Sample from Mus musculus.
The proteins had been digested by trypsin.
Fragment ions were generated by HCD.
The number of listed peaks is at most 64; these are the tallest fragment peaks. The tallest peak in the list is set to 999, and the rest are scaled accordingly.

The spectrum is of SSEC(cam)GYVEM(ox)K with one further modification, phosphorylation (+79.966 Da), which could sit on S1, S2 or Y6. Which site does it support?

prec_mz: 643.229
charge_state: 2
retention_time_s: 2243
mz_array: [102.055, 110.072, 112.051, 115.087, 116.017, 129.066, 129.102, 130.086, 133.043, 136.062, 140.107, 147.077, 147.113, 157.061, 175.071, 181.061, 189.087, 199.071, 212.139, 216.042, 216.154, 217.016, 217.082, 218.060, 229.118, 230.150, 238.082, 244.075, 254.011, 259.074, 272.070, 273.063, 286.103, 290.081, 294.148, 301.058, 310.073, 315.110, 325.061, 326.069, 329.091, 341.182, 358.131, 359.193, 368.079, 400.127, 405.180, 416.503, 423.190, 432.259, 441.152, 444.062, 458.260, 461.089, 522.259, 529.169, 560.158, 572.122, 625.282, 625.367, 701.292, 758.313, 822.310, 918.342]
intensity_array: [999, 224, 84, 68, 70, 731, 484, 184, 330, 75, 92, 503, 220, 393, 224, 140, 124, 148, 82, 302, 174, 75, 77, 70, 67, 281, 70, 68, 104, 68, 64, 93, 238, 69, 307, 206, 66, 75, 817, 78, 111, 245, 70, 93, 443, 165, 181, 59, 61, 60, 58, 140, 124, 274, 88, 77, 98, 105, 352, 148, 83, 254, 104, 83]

The modification is located at Y6, i.e. SSEC(cam)GY(ph)VEM(ox)K. Placement on Y6 fits b2 at 175.071 and y6 at 822.310; placement on S2 does not. ion(s): b2 at 175.071 and y6 at 822.310 | fits: Y6 | does not fit: S1.

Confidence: confident
Fragment annotation: 102.055 Imm-E; 129.102 y1-H2O; 130.086 y1-NH3; 133.043 Imm-C(cam); 147.077 a2; 147.113 y1; 157.061 b2-H2O; 175.071 b2; 216.042 Imm-Y(ph); 230.150 y2-CH4SO; 286.103 b3-H2O; 294.148 y2; 359.193 y3-CH4SO; 400.127 internal GY(ph)V; 405.180 y3-H2O; 423.190 y3; 458.260 y4-CH4SO; 461.089 internal C(cam)GY(ph); 522.259 y4; 529.169 internal GY(ph)VE; 560.158 internal C(cam)GY(ph)V; 701.292 y5-CH4SO; 758.313 y6-CH4SO; 822.310 y6; 918.342 y7-CH4SO